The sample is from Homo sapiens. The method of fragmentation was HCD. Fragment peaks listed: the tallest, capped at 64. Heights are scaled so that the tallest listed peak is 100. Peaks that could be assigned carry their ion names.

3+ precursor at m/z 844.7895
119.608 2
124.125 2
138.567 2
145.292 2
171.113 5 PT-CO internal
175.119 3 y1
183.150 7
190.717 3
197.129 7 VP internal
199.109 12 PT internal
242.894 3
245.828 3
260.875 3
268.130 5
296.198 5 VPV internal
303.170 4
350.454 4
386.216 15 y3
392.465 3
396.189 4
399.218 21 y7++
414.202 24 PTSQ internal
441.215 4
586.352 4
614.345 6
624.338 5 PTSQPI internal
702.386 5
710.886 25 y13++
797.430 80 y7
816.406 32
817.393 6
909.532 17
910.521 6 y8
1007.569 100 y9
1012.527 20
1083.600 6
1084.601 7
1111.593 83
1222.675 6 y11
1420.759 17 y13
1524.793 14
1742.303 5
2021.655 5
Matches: {"ANC(+57.02)PKFVPVVPTSQPIPSNIPNR": "good, 90%"}
Backbone bonds with an ion: 7 of 22; Protein: E3 ubiquitin-protein ligase RNF166 (RNF166, Q96A37); Protein's organism: Homo sapiens; Precursor neutral mass: 2531.347 Da; Order taken from the database: A1-V10, P11-T12, S13-Q14, P17-I20, P21-N22